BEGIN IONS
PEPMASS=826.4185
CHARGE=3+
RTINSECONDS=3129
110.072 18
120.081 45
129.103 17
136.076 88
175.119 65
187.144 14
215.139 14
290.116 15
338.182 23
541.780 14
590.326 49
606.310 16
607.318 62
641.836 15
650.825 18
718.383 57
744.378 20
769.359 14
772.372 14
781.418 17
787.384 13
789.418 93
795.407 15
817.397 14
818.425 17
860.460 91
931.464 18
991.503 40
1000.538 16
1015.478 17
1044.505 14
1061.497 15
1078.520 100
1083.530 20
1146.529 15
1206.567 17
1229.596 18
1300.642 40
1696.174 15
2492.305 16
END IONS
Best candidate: ITISTHGAFATEAVSMAAQSTLNR - 0.90
Mods: none | Explained intensity: 63% | Backbone bonds with an ion: 11 of 23 | From protein: Transport and Golgi organization protein 6 homolog (TANGO6, Q9C0B7) | Residues: 746-769 | Species: Homo sapiens | Precursor neutral mass: 2476.234 Da | Residues the ladder does not order: I1-T2, I3-A8, F9-E12, S20-N23
Interpreted peaks:
imm H 110.072
imm F 120.081
y1 175.119
a2 187.144
b2 215.139
internal SMA 290.116
b11-H2O 2+ 541.780
y5 590.326
b12-H2O 2+ 606.310
b13-H2O 2+ 641.836
b13 2+ 650.825
y6 718.383
b8 781.418
y7 789.418
y8 860.460
y9 991.503
y10-NH3 1061.497
y10 1078.520
b12 1229.596
b13 1300.642

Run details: Sample from Homo sapiens. The digestion used trypsin. MS2 fragmentation method: HCD.